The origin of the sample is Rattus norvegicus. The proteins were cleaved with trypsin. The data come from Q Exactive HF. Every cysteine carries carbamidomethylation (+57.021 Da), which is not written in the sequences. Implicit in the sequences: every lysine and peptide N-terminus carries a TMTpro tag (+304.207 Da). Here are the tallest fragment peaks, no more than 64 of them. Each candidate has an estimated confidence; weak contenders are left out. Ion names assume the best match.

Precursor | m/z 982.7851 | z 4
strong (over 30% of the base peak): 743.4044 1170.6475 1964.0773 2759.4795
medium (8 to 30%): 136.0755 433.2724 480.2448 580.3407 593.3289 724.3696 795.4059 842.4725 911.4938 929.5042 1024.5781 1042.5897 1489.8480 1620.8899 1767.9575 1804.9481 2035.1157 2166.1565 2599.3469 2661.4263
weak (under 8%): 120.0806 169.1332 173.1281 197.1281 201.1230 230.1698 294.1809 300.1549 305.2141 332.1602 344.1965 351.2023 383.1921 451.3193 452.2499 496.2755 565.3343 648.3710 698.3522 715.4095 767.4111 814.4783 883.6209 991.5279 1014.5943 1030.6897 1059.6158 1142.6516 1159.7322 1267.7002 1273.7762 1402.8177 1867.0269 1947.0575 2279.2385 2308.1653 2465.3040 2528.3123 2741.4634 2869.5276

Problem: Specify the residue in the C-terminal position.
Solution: That is lysine (K).

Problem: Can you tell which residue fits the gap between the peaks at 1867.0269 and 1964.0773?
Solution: For a gap of 97.0504, the match is proline (P), with residue mass 97.0528.

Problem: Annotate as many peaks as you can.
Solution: 1964.0773 [y11] | 1170.6475 [b7] | 743.4044 [b3] | 911.4938 [b5-H2O] | 929.5042 [b5] | 842.4725 [b4] | 580.3407 [b2] | 2035.1157 [y12] | 1024.5781 [b6-H2O] | 1767.9575 [y9] | 480.2448 [internal PPVGE] | 1042.5897 [b6] | 2166.1565 [y13] | 1489.8480 [y7] | 136.0755 [imm(Y)] | 593.3289 [internal PPVGEL] | 433.2724 [b1] | 2661.4263 [y18] | 1620.8899 [y8] | 2741.4634 [y19-NH3] | 294.1809 [internal PPV] | 451.3193 [y1] | 1030.6897 [y3] | 1273.7762 [y5] | 2279.2385 [y14] | 2465.3040 [y16] | 169.1332 [internal PV-CO] | 715.4095 [a3] | 883.6209 [y2] | 173.1281 [internal SI-CO] | 383.1921 [internal PVGE] | 351.2023 [internal PPVG] | 1142.6516 [a7] | 2869.5276 [y20-NH3] | 197.1281 [internal PV] | 1402.8177 [y6] | 1014.5943 [a6] | 120.0806 [imm(F)] | 814.4783 [a4] | 305.2141 [tag ion] | 1867.0269 [y10] | 344.1965 [internal PVF] | 201.1230 [internal SI] | 496.2755 [internal PVGEL] | 1159.7322 [y4] | 1267.7002 [b8] | 300.1549 [internal GEL]

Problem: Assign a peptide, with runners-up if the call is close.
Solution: QFYVSIQPPVGELMAPVFMSENEFKK 99%

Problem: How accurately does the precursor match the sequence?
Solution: The calculated m/z comes out at 982.7857, for an error of -0.6 ppm.

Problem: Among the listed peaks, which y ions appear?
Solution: y1, y2, y3, y4, y5, y6, y7, y8, y9, y10, y11, y12, y13, y14, y16 and y18.